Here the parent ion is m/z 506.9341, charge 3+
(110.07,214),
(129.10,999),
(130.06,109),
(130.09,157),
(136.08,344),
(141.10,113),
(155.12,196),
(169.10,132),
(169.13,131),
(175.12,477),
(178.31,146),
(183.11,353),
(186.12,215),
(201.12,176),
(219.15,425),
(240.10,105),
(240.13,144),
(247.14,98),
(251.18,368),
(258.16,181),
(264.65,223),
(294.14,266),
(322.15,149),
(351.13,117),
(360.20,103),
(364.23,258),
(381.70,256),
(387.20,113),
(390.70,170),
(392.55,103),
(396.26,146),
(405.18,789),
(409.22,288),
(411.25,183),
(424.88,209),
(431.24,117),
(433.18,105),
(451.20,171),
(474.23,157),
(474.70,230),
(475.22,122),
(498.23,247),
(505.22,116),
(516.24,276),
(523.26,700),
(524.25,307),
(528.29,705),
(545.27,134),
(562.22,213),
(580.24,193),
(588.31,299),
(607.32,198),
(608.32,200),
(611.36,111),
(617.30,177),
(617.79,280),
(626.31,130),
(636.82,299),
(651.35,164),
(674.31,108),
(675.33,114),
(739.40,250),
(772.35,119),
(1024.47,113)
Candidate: [Delta:H(2)C(2)]-LKQVEDEKNSFR, 0.85
Mods: an acetaldehyde adduct on the N-terminus | Calculated mass: 1517.7838 Da | Share of listed intensity explained: 24% | Residues the ladder does not order: L1-K2, E5-D6, S10-F11
Ion assignments: 523.26 is y4, 175.12 is y1, 251.18 is b2-NH3, 409.22 is y3, 617.79 is y10-NH3^2, 381.70 is y6-H2O^2, 739.40 is b6, 617.30 is y10-H2O^2, 390.70 is y6^2, 651.35 is y5, 396.26 is b3, 626.31 is y10^2, 1024.47 is y8

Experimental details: Proteins were cut into peptides with trypsin. The spectra come from Orbitrap Fusion Lumos, and fragmentation was by HCD.